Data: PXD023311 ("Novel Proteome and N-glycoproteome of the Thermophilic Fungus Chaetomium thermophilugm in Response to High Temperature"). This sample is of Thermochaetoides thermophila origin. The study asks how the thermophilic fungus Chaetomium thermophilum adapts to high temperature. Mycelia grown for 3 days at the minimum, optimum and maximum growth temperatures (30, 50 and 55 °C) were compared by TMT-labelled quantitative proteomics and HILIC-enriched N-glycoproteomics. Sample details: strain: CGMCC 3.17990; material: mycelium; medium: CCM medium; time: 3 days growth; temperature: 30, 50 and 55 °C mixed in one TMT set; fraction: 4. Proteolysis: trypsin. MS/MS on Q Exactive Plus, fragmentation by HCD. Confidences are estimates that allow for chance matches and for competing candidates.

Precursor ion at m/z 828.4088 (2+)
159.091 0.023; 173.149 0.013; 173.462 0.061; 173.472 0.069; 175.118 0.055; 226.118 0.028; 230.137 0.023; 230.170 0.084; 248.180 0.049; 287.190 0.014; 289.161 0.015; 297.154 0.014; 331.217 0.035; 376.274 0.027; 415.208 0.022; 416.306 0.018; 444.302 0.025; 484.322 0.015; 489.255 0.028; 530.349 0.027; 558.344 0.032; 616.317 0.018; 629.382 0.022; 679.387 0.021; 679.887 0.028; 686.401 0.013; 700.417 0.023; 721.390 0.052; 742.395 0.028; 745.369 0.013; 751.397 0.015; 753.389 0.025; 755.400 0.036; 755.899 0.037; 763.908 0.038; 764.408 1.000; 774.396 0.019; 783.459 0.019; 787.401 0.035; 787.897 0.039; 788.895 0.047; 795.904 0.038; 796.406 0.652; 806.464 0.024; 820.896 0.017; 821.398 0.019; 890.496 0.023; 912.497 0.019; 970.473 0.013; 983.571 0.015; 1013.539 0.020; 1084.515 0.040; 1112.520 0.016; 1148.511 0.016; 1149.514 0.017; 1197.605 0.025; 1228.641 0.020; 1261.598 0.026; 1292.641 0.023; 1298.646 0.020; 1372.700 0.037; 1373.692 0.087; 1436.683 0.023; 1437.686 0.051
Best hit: [+229.1629]-TINAAM[+15.9949]ETM[+15.9949]WAR, 0.90
Modifications: a TMT 6/10/11-plex tag on the N-terminus, oxidation on M6 and oxidation on M9
Precursor mass error: +1.2 ppm
Explained intensity: 33%
Bond coverage: 6 of 11
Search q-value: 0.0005
Species: Chaetomium thermophilum
Stretches of unproven order: M6-A11
Ions assigned: 175.118 -> y1; 331.217 -> b1; 444.302 -> b2; 558.344 -> b3; 629.382 -> b4; 700.417 -> b5; 415.208 -> y3-NH3; 616.317 -> y5-CH4SO; 1148.511 -> y10-CH4SO; 1261.598 -> y11-CH4SO; 783.459 -> b6-CH4SO; 912.497 -> b7-CH4SO; 1013.539 -> b8-CH4SO; 416.306 -> a2; 530.349 -> a3; 796.406 -> precursor-CH4SO++; 159.091 -> immonium W; 230.170 -> tag ion; 1149.514 -> y10-CH4SO isotope